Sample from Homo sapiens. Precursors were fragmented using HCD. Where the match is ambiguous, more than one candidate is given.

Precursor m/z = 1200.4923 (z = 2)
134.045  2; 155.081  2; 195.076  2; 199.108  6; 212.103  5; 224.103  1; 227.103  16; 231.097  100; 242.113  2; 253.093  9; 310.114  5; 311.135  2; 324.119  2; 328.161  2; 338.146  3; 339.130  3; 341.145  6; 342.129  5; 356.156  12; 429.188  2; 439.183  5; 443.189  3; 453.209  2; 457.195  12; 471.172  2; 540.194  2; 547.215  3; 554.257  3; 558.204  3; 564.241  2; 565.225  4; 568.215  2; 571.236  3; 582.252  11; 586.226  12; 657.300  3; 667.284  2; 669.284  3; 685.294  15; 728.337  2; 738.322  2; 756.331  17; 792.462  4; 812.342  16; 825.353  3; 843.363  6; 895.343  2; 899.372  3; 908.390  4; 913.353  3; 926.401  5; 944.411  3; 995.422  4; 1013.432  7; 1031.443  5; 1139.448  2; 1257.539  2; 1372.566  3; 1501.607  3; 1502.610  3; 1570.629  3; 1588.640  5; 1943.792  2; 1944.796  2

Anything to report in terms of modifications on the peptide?
No, there is none to report.

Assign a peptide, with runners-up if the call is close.
1. DHGFEVASTSPEDESPGSNPEPD | 99%

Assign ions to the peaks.
y1 at 134.045; int(PG) at 155.081; int(PE-CO) at 199.108; int(NP) at 212.103; int(SPG-H2O) at 224.103; int(PE) at 227.103; y2 at 231.097; int(SPG) at 242.113; b2 at 253.093; b3 at 310.114; int(NPE) at 341.145; y3-H2O at 342.129; int(PGSN) at 356.156; y4-H2O at 439.183; int(PGSNP) at 453.209; y4 at 457.195; int(PEDE) at 471.172; int(PEDES) at 558.204; b5-H2O at 568.215; y5 at 571.236; int(PGSNPE) at 582.252; b5 at 586.226; a6 at 657.300; b6-H2O at 667.284; b6 at 685.294; a7 at 728.337; b7-H2O at 738.322; b7 at 756.331; y8 at 812.342; b8-H2O at 825.353; b8 at 843.363; y9 at 899.372; b9-H2O at 926.401; b9 at 944.411; b10-H2O at 1013.432; b10 at 1031.443; b12 at 1257.539; b13 at 1372.566; b14 at 1501.607; b14 isotope at 1502.610; b15-H2O at 1570.629; b15 at 1588.640; b19 at 1943.792; b19 isotope at 1944.796